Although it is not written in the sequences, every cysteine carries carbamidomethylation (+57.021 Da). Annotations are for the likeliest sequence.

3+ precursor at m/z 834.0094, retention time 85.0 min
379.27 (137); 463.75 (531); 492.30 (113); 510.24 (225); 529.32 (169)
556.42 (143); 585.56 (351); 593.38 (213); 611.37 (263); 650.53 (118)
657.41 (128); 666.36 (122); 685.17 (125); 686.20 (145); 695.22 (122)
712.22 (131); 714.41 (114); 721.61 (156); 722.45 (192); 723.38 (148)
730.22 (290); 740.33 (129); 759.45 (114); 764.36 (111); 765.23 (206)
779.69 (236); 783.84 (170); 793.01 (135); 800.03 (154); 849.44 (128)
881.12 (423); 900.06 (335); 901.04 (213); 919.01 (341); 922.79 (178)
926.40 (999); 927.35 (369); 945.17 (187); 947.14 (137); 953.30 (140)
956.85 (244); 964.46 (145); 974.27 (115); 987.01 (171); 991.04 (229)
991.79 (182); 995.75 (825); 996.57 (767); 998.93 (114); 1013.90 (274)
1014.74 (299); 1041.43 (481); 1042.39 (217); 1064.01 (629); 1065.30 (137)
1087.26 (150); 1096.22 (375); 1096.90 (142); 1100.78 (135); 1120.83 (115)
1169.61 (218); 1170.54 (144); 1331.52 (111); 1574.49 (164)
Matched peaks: y5 714.41; y7 +PD 926.40; y7++ 463.75; y8 +D 1041.43; y10 +GA 1169.61; y10++ 585.56; y12++ +AE 685.17; y13++ +C 765.23; y15++ +AC 881.12; y17++ +TE 995.75; y19++ +S(-18.01)L 1087.26; b5 510.24; b6 +T 611.37; b7 +E 740.33; b12 1331.52; b12++ 666.36; b14++ +GA 730.22; y17-H2O++ 987.01; b4-H2O 379.27; b5-H2O 492.30; b6-H2O 593.38; b7-H2O 722.45; b12-H2O++ 657.41; y7 M+1 927.35; y8 M+1 1042.39; y10 M+1 1170.54
Peptide candidates:
* EVVS(-18.01)LTEACCAEGADPDCYDTR (possible, 45%)
* E(-18.01)VVSLTEACCAEGADPDCYDTR (possible, 40%)
* other (unlikely, 15%)
The doubt is over which residue is modified.
Protein: Vitamin D-binding protein (GC, P02774)
Position in protein: 66-87
Taxon: Homo sapiens

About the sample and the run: The specimen is from Homo sapiens. Conditions of this sample: material: blood plasma, immunodepleted of 14 abundant proteins. The protease here was trypsin. Fragmentation by CID; spectra measured on LTQ Orbitrap Elite. Fragments were measured at unit resolution, so match them within 0.5 m/z.